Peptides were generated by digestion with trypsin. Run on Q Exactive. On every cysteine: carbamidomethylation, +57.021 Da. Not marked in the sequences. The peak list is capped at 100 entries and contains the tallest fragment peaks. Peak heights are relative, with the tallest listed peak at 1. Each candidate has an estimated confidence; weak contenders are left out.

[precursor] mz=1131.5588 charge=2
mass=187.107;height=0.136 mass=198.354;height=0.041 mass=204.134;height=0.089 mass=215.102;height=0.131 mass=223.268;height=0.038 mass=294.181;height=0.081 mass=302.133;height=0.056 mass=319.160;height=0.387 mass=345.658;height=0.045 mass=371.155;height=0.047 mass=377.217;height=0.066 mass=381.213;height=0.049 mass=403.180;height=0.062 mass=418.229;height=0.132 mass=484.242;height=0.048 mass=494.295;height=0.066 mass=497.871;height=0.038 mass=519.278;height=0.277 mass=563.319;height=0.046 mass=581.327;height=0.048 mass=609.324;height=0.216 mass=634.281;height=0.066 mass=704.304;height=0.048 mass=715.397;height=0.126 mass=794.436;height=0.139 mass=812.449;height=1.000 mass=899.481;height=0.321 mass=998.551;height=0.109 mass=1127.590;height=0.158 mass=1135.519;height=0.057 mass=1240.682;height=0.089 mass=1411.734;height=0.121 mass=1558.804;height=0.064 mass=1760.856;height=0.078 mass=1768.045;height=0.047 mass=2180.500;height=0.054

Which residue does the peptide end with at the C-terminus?
Lysine, i.e. K.

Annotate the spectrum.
{"y(2) +GK": 204.134, "y(3) +N(deam)": 319.160, "y(4) +V": 418.229, "y(5) +T": 519.278, "y(7) +PV": 715.397, "y(8) +P": 812.449, "y(9) +S": 899.481, "y(10) +V": 998.551, "y(11) +E": 1127.590, "y(12) +L": 1240.682, "y(14) +GN": 1411.734, "y(15) +F": 1558.804, "y(17) +DS": 1760.856, "b(2) +DV": 215.102, "b(3) +S": 302.133, "b(7)": 704.304, "b(11)": 1135.519, "y(8)-H2O": 794.436, "b(4)-H2O": 371.155, "b(5)-H2O": 484.242, "a(2)": 187.107, "internal-PPV": 294.181, "internal-VSPP": 381.213, "internal-SSLD": 403.180, "internal-PPVTV": 494.295, "internal-PPVTVN(deam)": 609.324}

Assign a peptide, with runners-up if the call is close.
DVSSLDSFGNLEVSPPVTVN(deam)GK [confident, 98%]

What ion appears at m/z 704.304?
What appears at m/z 704.304 is b(7), namely the first 7 residues (DVSSLDS), charge 1+.

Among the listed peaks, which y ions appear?
y2, y3, y4, y5, y7, y8, y9, y10, y11, y12, y14, y15 and y17.